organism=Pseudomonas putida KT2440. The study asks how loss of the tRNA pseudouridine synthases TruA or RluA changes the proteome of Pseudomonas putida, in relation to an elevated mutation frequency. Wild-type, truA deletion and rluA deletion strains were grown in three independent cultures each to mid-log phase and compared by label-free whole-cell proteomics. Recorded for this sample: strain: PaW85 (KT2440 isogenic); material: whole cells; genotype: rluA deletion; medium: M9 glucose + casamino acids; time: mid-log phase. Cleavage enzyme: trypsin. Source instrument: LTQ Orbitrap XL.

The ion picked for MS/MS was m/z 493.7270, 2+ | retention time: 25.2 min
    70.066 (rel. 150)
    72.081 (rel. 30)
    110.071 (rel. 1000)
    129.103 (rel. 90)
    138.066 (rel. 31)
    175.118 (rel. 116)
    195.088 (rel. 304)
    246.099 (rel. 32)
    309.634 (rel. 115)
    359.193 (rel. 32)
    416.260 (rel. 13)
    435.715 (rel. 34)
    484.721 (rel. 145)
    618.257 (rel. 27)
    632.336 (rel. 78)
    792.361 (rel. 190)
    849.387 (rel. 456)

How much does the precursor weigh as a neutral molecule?
By the relation M = (m/z − 1.00728) × 2, M is 985.439 Da.

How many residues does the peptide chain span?
The peptide has 9 residues.

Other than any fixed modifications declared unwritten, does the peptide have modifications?
Yes: carbamidomethylation on C3.

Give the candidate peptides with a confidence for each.
* HGC[Carbamidomethyl]SEAVAR, 99%

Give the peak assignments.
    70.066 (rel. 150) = unknown
    72.081 (rel. 30) = imm. V
    110.071 (rel. 1000) = imm. H
    129.103 (rel. 90) = unknown
    138.066 (rel. 31) = unknown
    175.118 (rel. 116) = y1+
    195.088 (rel. 304) = b2+
    246.099 (rel. 32) = unknown
    309.634 (rel. 115) = unknown
    359.193 (rel. 32) = unknown
    416.260 (rel. 13) = y4+
    435.715 (rel. 34) = unknown
    484.721 (rel. 145) = precursor-H2O++
    618.257 (rel. 27) = unknown
    632.336 (rel. 78) = y6+
    792.361 (rel. 190) = y7+
    849.387 (rel. 456) = y8+